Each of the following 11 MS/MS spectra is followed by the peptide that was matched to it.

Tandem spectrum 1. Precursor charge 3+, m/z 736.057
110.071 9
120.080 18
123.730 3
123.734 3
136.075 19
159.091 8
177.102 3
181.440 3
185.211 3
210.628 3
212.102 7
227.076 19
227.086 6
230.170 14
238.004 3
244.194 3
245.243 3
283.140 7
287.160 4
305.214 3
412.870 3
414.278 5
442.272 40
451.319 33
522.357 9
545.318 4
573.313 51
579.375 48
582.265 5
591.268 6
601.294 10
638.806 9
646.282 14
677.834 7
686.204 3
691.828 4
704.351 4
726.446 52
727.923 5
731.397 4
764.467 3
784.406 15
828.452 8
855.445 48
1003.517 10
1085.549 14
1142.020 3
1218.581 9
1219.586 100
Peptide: (tmtpro)-HMPGGAFTDYVFGAK(tmtpro) (prob. 99%)
Mods: a TMTpro tag on the N-terminus and a TMTpro tag on K15
Stretches of unproven order: P3-G5, F7-D9, Y10-V11
Peak annotations:
  726.446 y4
  573.313 b2
  579.375 y3
  855.445 b6
  442.272 b1
  451.319 y1
  136.075 imm. Y
  120.080 imm. F
  784.406 b5
  1085.549 b8-H2O
  522.357 y2
  1218.581 b9
  110.071 imm. H
  212.102 internal-PGG
  283.140 internal-PGGA
  414.278 a1
  287.160 b2++
  545.318 a2
  305.214 cleaved tag

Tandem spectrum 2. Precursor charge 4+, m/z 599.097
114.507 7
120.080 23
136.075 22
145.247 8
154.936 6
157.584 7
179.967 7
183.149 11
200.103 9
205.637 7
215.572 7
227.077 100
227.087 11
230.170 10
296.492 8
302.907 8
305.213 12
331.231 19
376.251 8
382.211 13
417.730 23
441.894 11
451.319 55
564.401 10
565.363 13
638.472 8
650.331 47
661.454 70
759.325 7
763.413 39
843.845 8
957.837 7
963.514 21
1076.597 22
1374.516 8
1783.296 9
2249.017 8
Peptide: (tmtpro)-SEELAQLIAGEVGMPIK(tmtpro) (prob. 90%)
Mods: a TMTpro tag on the N-terminus and a TMTpro tag on K17
Stretches of unproven order: S1-E3, A5-M14
Peak annotations:
  661.454 y3
  451.319 y1
  650.331 b3
  763.413 b4
  331.231 y3++
  305.213 cleaved tag
  564.401 y2

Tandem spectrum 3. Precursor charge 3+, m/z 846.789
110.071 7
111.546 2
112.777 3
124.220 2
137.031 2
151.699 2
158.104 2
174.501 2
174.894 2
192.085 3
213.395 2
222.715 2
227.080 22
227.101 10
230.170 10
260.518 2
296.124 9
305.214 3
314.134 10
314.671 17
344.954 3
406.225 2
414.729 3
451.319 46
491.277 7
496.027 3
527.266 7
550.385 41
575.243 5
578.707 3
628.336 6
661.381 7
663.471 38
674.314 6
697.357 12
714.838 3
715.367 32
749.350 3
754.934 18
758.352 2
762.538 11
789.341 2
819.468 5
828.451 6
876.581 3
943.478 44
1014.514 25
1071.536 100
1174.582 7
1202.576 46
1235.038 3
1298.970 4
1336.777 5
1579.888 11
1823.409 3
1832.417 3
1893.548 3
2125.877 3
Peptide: (tmtpro)-GEHSIDAGMPESFNVLVK(tmtpro) (prob. 99%)
Mods: a TMTpro tag on the N-terminus and a TMTpro tag on K18
Stretches of unproven order: G1-E2, P10-E11
Peak annotations:
  1071.536 b8
  1202.576 b9
  451.319 y1
  943.478 b6
  550.385 y2
  663.471 y3
  715.367 b4
  1014.514 b7
  314.671 b3++
  697.357 b4-H2O
  762.538 y4
  227.101 internal-PE
  314.134 internal-PES
  296.124 internal-PES-H2O
  527.266 b8-H2O++
  110.071 imm. H
  491.277 b2
  1174.582 a9
  628.336 b3
  828.451 b5
  674.314 internal-PESFNV
  575.243 internal-PESFN
  1336.777 y9
  305.214 cleaved tag
  714.838 b11++
  749.350 b12-H2O++
  876.581 y5
  414.729 b5++
  758.352 b12++

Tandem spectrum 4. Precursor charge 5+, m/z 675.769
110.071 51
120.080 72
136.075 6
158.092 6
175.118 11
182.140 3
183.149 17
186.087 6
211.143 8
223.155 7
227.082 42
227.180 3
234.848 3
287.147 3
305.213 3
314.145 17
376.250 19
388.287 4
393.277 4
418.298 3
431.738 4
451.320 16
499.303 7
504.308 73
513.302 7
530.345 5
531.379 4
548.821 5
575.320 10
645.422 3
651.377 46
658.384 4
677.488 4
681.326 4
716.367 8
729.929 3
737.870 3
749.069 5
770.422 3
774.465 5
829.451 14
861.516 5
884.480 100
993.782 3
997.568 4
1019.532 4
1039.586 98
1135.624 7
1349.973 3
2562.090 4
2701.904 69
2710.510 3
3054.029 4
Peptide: (tmtpro)-AQFPLVGDPTHALTNAFGVHIPEEGLALR (prob. 90%)
Mods: a TMTpro tag on the N-terminus
Stretches of unproven order: P4-L5, V6-H20, P22-E23, E24-L28
Peak annotations:
  884.480 y8
  504.308 b2
  120.080 imm. F
  110.071 imm. H
  651.377 b3
  376.250 b1
  183.149 internal-PL-CO
  175.118 y1
  211.143 internal-PL
  158.092 y1-NH3
  186.087 internal-NA
  861.516 b5
  997.568 y9
  658.384 y6
  305.213 cleaved tag

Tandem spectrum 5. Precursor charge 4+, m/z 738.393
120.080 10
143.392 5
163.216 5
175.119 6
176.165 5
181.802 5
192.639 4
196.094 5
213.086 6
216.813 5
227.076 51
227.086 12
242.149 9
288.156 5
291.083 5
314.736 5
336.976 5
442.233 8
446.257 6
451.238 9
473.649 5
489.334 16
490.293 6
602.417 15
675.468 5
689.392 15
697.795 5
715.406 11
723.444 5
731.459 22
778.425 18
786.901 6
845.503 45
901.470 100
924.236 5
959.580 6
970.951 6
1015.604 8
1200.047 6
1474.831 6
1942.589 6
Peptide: (tmtpro)-ALLENLGC(cam)EITDFGIVPDTLQATR (prob. 90%)
Mods: a TMTpro tag on the N-terminus and carbamidomethylation on C8
Stretches of unproven order: A1-L2, L6-G7, C8-V16, P17-D18, T19-T23
Peak annotations:
  901.470 y8
  845.503 b5
  731.459 b4
  489.334 b2
  602.417 b3
  689.392 y6
  120.080 imm. F
  242.149 internal-LQ
  451.238 y8++
  1015.604 b7
  442.233 y8-H2O++
  175.119 y1
  213.086 internal-PD

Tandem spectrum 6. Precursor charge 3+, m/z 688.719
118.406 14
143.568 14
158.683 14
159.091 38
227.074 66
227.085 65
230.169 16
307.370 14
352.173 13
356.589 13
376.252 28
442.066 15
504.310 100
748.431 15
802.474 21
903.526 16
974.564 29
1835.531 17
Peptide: (tmtpro)-AQPFNDIATTVVNTLR (prob. 90%)
Mods: a TMTpro tag on the N-terminus
Stretches of unproven order: P3-F4, N5-I7, T10-R16
Peak annotations:
  504.310 b2
  974.564 y9
  376.252 b1
  802.474 y7
  903.526 y8
  748.431 b4

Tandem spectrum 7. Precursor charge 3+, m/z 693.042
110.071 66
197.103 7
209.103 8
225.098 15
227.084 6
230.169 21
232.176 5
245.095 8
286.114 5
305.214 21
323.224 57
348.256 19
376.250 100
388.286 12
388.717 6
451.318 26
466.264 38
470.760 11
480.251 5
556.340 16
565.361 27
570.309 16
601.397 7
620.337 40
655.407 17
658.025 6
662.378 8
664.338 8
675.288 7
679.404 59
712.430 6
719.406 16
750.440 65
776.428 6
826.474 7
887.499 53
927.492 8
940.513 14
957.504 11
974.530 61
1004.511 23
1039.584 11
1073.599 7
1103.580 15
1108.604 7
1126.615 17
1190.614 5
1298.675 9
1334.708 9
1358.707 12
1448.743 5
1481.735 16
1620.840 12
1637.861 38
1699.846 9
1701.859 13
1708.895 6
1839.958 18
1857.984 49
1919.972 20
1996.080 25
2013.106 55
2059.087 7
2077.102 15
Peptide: (tmtpro)-APM(ox)VGNNVSHANNK(tmtpro) (prob. 99%)
Mods: a TMTpro tag on the N-terminus, oxidation on M3 and a TMTpro tag on K14
Stretches of unproven order: P2-M3
Peak annotations:
  376.250 b1
  110.071 imm. H
  750.440 y4
  974.530 y6
  679.404 y3
  887.499 y5
  620.337 b3
  1637.861 y13-CH4SO
  565.361 y2
  451.318 y1
  1004.511 b7
  305.214 cleaved tag
  348.256 a1
  655.407 b4-CH4SO
  1126.615 b9-CH4SO
  719.406 b4
  556.340 b3-CH4SO
  2077.102 prec
  225.098 internal-SH
  1103.580 b8
  940.513 b7-CH4SO
  1701.859 y13
  1358.707 y10
  1039.584 b8-CH4SO
  957.504 y6-NH3
  1334.708 b11-CH4SO
  662.378 y3-NH3
  245.095 internal-PM(ox)
  664.338 b10++
  209.103 internal-HA
  197.103 internal-SH-CO
  826.474 b6-CH4SO
  1073.599 y7
  776.428 b5
  712.430 b5-CH4SO
  1190.614 b9
  286.114 internal-GNN
  1448.743 b12-CH4SO

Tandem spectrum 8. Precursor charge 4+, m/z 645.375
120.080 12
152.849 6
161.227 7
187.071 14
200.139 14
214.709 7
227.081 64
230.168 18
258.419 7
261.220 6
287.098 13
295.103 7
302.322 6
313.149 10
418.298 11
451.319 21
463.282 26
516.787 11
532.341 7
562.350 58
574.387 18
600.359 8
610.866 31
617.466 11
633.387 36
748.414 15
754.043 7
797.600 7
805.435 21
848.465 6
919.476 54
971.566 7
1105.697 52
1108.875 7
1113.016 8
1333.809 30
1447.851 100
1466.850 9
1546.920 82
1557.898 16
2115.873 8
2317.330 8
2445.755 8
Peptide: (tmtpro)-SAVADGNLVNIDAVGSALK(tmtpro)R (prob. 99%)
Mods: a TMTpro tag on the N-terminus and a TMTpro tag on K19
Stretches of unproven order: S1-A2, A13-R20
Peak annotations:
  1447.851 y11
  1546.920 y12
  562.350 b3
  919.476 b7
  1105.697 y8
  633.387 b4
  610.866 y9++
  1333.809 y10
  463.282 b2
  805.435 b6
  748.414 b5
  187.071 internal-AD
  287.098 internal-DGN

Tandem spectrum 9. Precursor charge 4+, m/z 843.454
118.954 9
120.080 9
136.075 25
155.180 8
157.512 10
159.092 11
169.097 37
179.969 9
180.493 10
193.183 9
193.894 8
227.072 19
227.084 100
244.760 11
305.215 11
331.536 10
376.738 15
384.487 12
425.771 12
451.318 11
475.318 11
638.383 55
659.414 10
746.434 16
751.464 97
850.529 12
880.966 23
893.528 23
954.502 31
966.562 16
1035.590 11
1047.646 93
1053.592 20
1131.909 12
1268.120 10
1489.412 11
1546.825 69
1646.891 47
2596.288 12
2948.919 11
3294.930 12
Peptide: (tmtpro)-AVYIVDSPAMLFDVGYYDPTELRK(tmtpro) (prob. 90%)
Mods: a TMTpro tag on the N-terminus and a TMTpro tag on K24
Stretches of unproven order: A1-V2, D6-D18, P19-R23
Peak annotations:
  751.464 b4
  1047.646 y6
  638.383 b3
  136.075 imm. Y
  850.529 b5
  475.318 b2
  451.318 y1
  305.215 cleaved tag
  120.080 imm. F

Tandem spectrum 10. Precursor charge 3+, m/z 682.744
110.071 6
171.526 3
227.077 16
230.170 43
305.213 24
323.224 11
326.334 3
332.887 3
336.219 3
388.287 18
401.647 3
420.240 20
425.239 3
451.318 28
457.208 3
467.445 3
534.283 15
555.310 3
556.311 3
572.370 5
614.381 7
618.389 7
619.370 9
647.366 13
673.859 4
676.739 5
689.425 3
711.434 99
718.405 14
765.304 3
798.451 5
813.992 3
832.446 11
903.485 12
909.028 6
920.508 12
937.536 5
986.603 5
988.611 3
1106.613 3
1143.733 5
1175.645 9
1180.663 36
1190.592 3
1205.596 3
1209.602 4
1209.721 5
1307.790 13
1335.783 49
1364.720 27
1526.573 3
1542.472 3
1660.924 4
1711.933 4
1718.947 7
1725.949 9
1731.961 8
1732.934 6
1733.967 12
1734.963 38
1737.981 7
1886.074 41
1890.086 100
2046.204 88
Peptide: (tmtpro)-DNLANAK(tmtpro)PYK(tmtpro) (prob. 99%)
Mods: a TMTpro tag on the N-terminus, a TMTpro tag on K7 and a TMTpro tag on K10
Stretches of unproven order: none
Peak annotations:
  711.434 y3
  2046.204 prec
  1335.783 b7
  451.318 y1
  305.213 cleaved tag
  420.240 b1
  534.283 b2
  718.405 b4
  647.366 b3
  1307.790 a7
  903.485 b6
  832.446 b5
  619.370 a3
  614.381 y2
  618.389 internal-NAK(tmtpro)
  676.739 prec-H2O+++
  1143.733 y4
  798.451 b9++
  572.370 y4++
  813.992 y9++
  689.425 internal-ANAK(tmtpro)

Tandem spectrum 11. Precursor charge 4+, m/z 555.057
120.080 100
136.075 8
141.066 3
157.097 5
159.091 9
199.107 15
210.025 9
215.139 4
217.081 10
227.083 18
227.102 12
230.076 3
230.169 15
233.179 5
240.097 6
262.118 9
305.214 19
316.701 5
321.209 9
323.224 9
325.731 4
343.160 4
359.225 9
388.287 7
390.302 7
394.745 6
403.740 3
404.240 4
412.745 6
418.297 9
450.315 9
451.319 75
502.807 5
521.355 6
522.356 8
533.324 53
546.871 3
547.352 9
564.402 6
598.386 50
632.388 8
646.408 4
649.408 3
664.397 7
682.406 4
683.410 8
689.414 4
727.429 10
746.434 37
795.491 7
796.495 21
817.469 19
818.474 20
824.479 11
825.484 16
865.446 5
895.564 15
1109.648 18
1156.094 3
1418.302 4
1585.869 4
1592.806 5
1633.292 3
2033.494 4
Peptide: (tmtpro)-IDVGGAFGGVDTPEFK(tmtpro) (prob. 99%)
Mods: a TMTpro tag on the N-terminus and a TMTpro tag on K16
Stretches of unproven order: F7-T12
Peak annotations:
  120.080 imm. F
  451.319 y1
  533.324 b2
  598.386 y2
  746.434 b5
  818.474 b6 isotope
  305.214 cleaved tag
  817.469 b6
  199.107 internal-TP
  227.102 internal-PE
  824.479 y4
  727.429 y3
  217.081 internal-DT
  418.297 b1
  262.118 internal-FGG
  632.388 b3
  390.302 a1
  412.745 y4++
  157.097 internal-VG
  689.414 b4
  403.740 y4-H2O++

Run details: The enzyme used for digestion was trypsin. The instrument was Orbitrap Exploris 480. Processing: isotope clusters collapsed and converted to charge 1; other peaks left as measured.